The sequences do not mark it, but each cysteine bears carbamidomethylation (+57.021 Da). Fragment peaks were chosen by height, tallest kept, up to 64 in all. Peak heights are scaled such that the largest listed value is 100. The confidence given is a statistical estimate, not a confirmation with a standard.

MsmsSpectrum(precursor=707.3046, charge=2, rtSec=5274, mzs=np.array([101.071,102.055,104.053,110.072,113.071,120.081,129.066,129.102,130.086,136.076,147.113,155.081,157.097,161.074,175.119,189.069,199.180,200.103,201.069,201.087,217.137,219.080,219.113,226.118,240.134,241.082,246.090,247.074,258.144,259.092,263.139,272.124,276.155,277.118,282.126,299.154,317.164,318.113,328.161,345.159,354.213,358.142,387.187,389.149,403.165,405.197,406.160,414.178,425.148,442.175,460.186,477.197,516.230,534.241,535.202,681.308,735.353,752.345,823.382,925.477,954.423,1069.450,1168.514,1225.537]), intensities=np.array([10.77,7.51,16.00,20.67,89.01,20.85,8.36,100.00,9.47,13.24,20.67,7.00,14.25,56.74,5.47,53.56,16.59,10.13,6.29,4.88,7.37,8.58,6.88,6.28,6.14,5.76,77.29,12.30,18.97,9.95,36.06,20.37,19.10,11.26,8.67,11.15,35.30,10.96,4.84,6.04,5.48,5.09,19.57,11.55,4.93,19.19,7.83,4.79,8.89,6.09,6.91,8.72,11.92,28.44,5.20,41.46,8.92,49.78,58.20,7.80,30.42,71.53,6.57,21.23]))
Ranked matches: {"GMGVDMAAFEEEK": 0.99}
Modifications: none | Matched intensity: 75% | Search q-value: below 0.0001 | Species: Dicentrarchus labrax | Measured neutral mass: 1412.595 Da
Peak identities: 129.10 is y1-H2O; 246.09 is b3; 1069.45 is y9; 823.38 is y7; 161.07 is a2; 189.07 is b2; 752.35 is y6; 681.31 is y5; 317.16 is a4; 954.42 is y8; 534.24 is y4; 1225.54 is y11; 120.08 is Imm-F; 147.11 is y1; 272.12 is int(GVD); 387.19 is y3-H2O; 405.20 is y3; 276.16 is y2; 258.14 is y2-H2O; 104.05 is Imm-M; 157.10 is int(GV); 247.07 is int(DM); 516.23 is y4-H2O; 389.15 is int(DMAA); 277.12 is int(FE); 318.11 is int(DMA); 259.09 is int(EE); 130.09 is y1-NH3; 477.20 is int(AFEE); 219.08 is int(DM-CO); 406.16 is int(FEE); 102.06 is Imm-E; 460.19 is b5; 219.11 is int(AF); 1168.51 is y10; 442.18 is b5-H2O; 345.16 is b4; 241.08 is int(EE-H2O); 535.20 is int(FEEE); 403.17 is int(MGVD)

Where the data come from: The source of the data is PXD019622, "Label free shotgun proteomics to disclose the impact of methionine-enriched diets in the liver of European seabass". Species of origin: Dicentrarchus labrax. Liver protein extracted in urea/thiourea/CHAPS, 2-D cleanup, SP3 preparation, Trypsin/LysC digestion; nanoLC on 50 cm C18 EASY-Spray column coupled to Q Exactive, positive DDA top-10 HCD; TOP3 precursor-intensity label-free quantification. Experimental condition: material: liver; time: 85 days of feeding. The digesting enzyme was trypsin. Note that the instrument was Q Exactive.